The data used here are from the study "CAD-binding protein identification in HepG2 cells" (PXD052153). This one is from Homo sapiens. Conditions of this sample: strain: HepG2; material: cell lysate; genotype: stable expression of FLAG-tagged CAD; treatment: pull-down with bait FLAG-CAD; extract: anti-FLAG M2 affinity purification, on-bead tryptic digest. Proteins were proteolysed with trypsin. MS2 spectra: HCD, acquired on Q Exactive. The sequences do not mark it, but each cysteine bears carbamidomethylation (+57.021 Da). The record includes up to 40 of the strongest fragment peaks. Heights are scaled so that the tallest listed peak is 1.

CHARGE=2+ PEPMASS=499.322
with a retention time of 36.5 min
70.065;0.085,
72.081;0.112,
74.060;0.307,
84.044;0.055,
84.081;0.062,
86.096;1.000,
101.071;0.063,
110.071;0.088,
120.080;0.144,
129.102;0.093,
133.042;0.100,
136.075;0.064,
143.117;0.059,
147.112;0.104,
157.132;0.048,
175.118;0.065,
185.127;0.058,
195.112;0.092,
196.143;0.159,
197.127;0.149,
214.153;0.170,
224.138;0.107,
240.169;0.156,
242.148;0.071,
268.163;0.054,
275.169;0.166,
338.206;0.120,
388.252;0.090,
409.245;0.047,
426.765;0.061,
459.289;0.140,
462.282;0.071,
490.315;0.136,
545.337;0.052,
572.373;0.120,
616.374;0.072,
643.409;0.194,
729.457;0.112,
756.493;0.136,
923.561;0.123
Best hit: QLLALAIGAK
Conf.: 99%
Elemental formula: C46H84N12O12
Theoretical neutral mass: 996.6332 Da
Matched intensity: 58%
Backbone bonds with an ion: 7 of 9
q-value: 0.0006
Protein: Multifunctional protein CAD (CAD, P27708)
Termini: one end was not made by the enzyme
Order not shown by the fragments: Q1-L2, G8-A9
Interpreted peaks:
mz,ion
147.112,y1 +K
275.169,y3 +GA
388.252,y4 +I
459.289,y5 +A
572.373,y6 +L
643.409,y7 +A
756.493,y8 +L
242.148,b2 +QL
129.102,y1-H2O
224.138,b2-H2O
338.206,b3-NH3
409.245,b4-NH3
101.071,a1
214.153,a2
490.315,prec-H2O 2+
157.132,int(LA-CO)
185.127,int(LA)
84.044,imm. Q-NH3
84.081,imm. K-NH3
86.096,imm. L/I